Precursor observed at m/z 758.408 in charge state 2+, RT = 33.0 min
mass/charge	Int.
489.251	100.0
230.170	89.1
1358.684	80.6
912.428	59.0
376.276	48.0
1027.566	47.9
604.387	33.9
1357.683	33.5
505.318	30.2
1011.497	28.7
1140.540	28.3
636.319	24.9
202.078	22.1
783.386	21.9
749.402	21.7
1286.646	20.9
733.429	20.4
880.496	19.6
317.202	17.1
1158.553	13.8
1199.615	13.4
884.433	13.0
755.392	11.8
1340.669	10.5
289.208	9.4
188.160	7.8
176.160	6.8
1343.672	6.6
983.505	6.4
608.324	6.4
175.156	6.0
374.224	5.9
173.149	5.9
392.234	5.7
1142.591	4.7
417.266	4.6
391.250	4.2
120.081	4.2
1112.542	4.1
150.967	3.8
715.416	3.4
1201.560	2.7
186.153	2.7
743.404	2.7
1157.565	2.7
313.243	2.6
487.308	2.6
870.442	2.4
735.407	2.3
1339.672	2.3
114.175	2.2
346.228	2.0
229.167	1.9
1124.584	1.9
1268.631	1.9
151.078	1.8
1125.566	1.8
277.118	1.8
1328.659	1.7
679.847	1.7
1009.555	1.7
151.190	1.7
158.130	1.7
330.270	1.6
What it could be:
1. (+229.16)-SGDFFEVEK(+229.16), very high
Modifications: a TMT 6/10/11-plex tag on the N-terminus and a TMT 6/10/11-plex tag on K9 | Share of listed intensity explained: 72% | Bond coverage: 8 of 8 | Order taken from the database: none
Annotation:
m/z 489.251: b3
m/z 230.170: cleaved tag
m/z 912.428: b6
m/z 376.276: y1
m/z 1027.566: y6
m/z 604.387: y3
m/z 505.318: y2
m/z 1011.497: b7
m/z 1140.540: b8
m/z 636.319: b4
m/z 783.386: b5
m/z 749.402: prec-H2O++
m/z 733.429: y4
m/z 880.496: y5
m/z 317.202: b1
m/z 1199.615: y8
m/z 884.433: a6
m/z 755.392: a5
m/z 289.208: a1
m/z 983.505: a7
m/z 608.324: a4
m/z 374.224: b2
m/z 1142.591: y7
m/z 120.081: imm. F
m/z 1112.542: a8
m/z 715.416: y4-H2O
m/z 487.308: y2-H2O
m/z 346.228: a2
m/z 1124.584: y7-H2O
m/z 1125.566: y7-NH3
m/z 277.118: int. FE
m/z 1009.555: y6-H2O

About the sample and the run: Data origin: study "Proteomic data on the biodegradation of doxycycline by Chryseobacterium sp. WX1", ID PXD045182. Organism: Chryseobacterium sp. P567. Sample conditions: strain: WX1; material: cells; time: 24 h; medium: doxycycline degradation medium. Digestion protease: trypsin. Spectra from Orbitrap Exploris 480, fragmentation method HCD.